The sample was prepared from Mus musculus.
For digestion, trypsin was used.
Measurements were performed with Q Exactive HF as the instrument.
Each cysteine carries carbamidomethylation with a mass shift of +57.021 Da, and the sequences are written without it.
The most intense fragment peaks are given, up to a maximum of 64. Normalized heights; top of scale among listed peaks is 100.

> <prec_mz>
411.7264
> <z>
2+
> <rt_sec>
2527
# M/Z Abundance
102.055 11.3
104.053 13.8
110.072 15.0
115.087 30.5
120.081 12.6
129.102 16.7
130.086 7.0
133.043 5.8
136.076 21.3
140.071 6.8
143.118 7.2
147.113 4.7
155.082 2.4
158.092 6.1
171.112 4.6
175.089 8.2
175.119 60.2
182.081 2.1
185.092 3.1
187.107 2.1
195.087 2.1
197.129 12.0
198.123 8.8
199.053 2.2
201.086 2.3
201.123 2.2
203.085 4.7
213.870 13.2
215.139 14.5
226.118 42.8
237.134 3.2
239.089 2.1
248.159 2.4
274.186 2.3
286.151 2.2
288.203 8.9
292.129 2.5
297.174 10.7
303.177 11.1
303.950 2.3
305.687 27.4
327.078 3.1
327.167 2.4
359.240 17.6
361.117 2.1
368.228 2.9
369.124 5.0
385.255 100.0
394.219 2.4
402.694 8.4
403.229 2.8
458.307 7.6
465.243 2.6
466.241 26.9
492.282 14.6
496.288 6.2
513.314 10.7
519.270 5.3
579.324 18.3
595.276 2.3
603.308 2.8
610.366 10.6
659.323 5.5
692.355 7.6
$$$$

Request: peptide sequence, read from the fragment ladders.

A neutral mass of 821.438 Da follows from the precursor at m/z 411.7264 with charge 2+.

y series, C-terminal residue first, counted from water plus a proton (19.018):
y1 175.119: +156.101 = R
y2 288.203: +113.084 = L/I
y3 385.255: +97.052 = P
y4 513.314: +128.059 = Q
y5 610.366: +97.052 = P
Step from the final y ion to the whole peptide (MH+): 212.08 = a gap consistent with D + P

What the steps support is [gap 212.08]PQPLR; they leave the rest open. Any L could be I.

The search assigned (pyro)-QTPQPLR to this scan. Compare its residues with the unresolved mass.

212.08 = (pyro)-QT (calculated 212.080)
The whole peptide comes to 821.440 Da, against 821.438 measured.

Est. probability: 0.99
Assignments: y1-NH3 at 158.09, y1 at 175.12, a2 at 185.09, y2 at 288.20, b3-H2O at 292.13, y5-NH3(2+) at 297.17, y5(2+) at 305.69, TPQ internal at 327.17, y3-NH3 at 368.23, y3 at 385.26, y4-NH3 at 496.29, y4 at 513.31, y5 at 610.37